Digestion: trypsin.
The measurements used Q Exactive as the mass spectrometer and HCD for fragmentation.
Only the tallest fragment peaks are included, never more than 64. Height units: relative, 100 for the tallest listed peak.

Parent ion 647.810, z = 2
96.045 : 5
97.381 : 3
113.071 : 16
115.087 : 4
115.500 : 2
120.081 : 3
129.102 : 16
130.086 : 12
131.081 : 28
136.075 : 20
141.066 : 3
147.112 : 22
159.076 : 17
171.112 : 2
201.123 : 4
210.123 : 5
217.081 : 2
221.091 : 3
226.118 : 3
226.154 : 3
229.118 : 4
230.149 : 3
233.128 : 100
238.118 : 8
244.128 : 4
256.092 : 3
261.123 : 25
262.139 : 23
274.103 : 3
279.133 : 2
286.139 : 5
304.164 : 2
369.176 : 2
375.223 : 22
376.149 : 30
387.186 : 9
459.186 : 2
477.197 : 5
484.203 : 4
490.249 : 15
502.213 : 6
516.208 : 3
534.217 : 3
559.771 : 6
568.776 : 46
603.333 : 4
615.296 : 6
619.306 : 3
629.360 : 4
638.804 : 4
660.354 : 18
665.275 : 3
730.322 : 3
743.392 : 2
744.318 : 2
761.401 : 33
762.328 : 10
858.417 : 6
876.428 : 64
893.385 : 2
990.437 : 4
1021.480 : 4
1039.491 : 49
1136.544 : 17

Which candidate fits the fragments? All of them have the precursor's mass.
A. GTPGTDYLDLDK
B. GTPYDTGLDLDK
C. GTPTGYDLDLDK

Candidate B, GTPYDTGLDLDK. b and y ions matched to peaks: 10 for A, 13 for B and 10 for C.

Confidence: 99%
Identified fragments: y1-H2O = 129.102 | y1-NH3 = 130.086 | a2 = 131.081 | Imm-Y = 136.075 | b2-H2O = 141.066 | y1 = 147.112 | b2 = 159.076 | internal GL = 171.112 | internal LD-CO = 201.123 | internal DT = 217.081 | internal LD = 229.118 | internal PY-CO = 233.128 | b3-H2O = 238.118 | y2-H2O = 244.128 | internal DTG-H2O = 256.092 | internal PY = 261.123 | y2 = 262.139 | internal DTG = 274.103 | internal GLD = 286.139 | y3 = 375.223 | internal PYD = 376.149 | internal DTGL = 387.186 | internal TPYD = 477.197 | y4 = 490.249 | b5-H2O = 516.208 | b5 = 534.217 | y10-H2O^2+ = 559.771 | y10^2+ = 568.776 | y5 = 603.333 | precursor-H2O^2+ = 638.804 | y6 = 660.354 | y7-H2O = 743.392 | y7 = 761.401 | y8-H2O = 858.417 | y8 = 876.428 | y9-H2O = 1021.480 | y9 = 1039.491 | y10 = 1136.544